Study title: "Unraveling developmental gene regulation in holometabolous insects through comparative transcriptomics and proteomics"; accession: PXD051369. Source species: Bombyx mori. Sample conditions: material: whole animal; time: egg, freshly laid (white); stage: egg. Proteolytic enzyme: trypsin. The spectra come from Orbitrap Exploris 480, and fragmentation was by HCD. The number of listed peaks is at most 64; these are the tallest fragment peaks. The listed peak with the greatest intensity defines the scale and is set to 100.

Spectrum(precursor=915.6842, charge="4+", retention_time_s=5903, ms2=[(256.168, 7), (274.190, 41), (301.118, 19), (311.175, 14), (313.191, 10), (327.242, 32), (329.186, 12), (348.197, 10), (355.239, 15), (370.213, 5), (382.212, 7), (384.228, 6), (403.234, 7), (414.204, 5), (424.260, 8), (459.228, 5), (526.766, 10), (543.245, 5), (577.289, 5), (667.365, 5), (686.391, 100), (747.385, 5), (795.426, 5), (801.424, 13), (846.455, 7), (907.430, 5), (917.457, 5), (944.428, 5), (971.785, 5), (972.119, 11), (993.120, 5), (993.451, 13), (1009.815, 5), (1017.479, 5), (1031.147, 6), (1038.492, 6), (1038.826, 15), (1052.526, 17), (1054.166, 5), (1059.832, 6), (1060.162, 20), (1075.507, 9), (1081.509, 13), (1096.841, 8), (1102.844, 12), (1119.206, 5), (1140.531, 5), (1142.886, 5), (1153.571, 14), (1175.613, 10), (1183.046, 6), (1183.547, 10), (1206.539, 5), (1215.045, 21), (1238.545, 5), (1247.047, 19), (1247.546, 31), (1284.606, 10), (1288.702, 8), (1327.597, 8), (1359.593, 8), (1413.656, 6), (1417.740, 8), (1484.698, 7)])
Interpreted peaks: y2 +VR (274.190); y3 +E (403.234); y6 +PSV (686.391); y7 +D (801.424); y9 +HN (1052.526); y9++ (526.766); y10 +T (1153.571); y10++ (577.289); y11 +M (1284.606); y12 +E (1413.656); y13 +A (1484.698); y22++ (1247.047); y26+++ (993.120); b4 (355.239); y22-CH4SO++ (1215.045); a4 (327.242); int. AAI (256.168); int. IQS-H2O (311.175); int. AIQ (313.191); int. IQS (329.186); int. SIF (348.197); int. AAIQ (384.228); y26+++ M+1 (993.451); y22++ M+1 (1247.546)
Suggested sequence: VAAIQSIFISHPTGEMM[Oxidation]QAM[Oxidation]AEMTHNDPSVEVR
Probability: 30%
Next best: VAAIQSIFISHPTGEM[Oxidation]MQAM[Oxidation]AEMTHNDPSVEVR (confidence 30%); VAAIQSIFISHPTGEM[Oxidation]M[Oxidation]QAMAEMTHNDPSVEVR (confidence 30%)
Neutral mass: 3658.708 Da